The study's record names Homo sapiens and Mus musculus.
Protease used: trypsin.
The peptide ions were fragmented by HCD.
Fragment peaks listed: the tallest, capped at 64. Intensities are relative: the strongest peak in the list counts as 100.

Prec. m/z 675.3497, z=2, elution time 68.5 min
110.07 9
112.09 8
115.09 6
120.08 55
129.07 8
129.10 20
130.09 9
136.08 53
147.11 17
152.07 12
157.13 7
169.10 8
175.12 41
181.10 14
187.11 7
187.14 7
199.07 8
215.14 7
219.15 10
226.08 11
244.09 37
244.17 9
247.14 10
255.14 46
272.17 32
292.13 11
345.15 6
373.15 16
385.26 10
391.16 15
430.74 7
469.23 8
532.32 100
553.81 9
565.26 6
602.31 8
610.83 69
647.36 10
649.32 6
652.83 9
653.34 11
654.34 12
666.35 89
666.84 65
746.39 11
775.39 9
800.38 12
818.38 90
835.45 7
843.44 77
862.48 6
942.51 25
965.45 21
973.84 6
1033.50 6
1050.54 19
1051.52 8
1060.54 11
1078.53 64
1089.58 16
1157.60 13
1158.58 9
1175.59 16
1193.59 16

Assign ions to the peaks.
| m/z | ion |
|---|---|
| 175.12 | y1 |
| 272.17 | y2 |
| 385.26 | y3 |
| 532.32 | y4 |
| 647.36 | y5 |
| 430.74 | y7(2+) |
| 553.81 | y9(2+) |
| 610.83 | y10(2+) |
| 244.09 | b2 |
| 391.16 | b3 |
| 818.38 | b7 |
| 965.45 | b8 |
| 1078.53 | b9 |
| 1175.59 | b10 |
| 255.14 | y2-NH3 |
| 843.44 | y7-NH3 |
| 942.51 | y8-NH3 |
| 1089.58 | y9-NH3 |
| 602.31 | y10-NH3(2+) |
| 226.08 | b2-H2O |
| 373.15 | b3-H2O |
| 1050.54 | a9 |
| 666.35 | parent-H2O(2+) |
| 666.84 | parent-NH3(2+) |
| 219.15 | int(FV-CO) |
| 247.14 | int(FV) |
| 112.09 | imm R-NH3 |
| 120.08 | imm F |

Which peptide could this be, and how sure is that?
ENFVGRDFLPR
Estimated confidence: 0.99